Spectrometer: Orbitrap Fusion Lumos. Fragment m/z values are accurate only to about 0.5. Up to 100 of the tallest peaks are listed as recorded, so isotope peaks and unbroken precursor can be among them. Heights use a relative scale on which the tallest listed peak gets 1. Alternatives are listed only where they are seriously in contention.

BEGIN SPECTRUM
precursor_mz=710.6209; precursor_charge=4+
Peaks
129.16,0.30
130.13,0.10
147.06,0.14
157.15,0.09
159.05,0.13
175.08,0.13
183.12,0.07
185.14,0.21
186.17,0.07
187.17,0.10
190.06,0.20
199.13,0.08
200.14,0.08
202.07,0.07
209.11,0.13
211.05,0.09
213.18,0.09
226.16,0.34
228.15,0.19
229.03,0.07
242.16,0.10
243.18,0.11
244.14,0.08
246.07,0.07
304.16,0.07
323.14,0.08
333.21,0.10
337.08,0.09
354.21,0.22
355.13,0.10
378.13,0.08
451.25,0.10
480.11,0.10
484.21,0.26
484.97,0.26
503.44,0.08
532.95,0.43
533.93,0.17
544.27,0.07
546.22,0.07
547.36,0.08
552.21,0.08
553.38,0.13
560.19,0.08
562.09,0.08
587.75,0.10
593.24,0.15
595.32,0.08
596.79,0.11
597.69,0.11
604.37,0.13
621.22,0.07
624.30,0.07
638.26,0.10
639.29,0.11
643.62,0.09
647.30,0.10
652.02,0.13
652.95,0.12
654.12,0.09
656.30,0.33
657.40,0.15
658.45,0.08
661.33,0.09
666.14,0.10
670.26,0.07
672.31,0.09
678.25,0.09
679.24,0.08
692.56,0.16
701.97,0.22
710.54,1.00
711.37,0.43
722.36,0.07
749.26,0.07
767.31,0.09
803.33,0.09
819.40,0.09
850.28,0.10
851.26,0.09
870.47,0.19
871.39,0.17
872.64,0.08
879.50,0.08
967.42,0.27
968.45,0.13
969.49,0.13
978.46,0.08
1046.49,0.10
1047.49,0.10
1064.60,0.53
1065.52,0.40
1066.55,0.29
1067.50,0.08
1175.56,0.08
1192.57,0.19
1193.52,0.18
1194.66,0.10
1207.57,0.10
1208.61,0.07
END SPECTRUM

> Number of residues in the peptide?
Peptide length = 25 residues.

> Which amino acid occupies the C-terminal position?
That is arginine (R).

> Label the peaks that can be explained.
175.08 -> y(1); 190.06 -> b(1); 228.15 -> y(2)-18; 246.07 -> y(2); 484.21 -> y(9)^2+; 532.95 -> y(10)^2+; 544.27 -> y(5); 604.37 -> b(10)^2+; 638.26 -> b(5)-18; 639.29 -> b(5)-17; 656.30 -> b(5); 657.40 -> b(5) isotope; 661.33 -> y(12)^2+; 672.31 -> y(6); 870.47 -> y(8); 967.42 -> y(9); 968.45 -> y(9) isotope; 978.46 -> b(8); 1064.60 -> y(10); 1065.52 -> y(10) isotope; 1175.56 -> y(11)-17; 1192.57 -> y(11); 1193.52 -> y(11) isotope; 1207.57 -> b(10); 1208.61 -> b(10) isotope

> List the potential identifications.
{"[Acetyl]-M[Oxidation]LKPQPPQQTSQPQQPPPTQQAVAR": "high"}

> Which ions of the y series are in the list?
y1, y2, y5, y6, y8, y9, y10, y11 and y12.

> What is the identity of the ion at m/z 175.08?
mz=175.08; ion=y(1); description=the last residue (R), charge 1+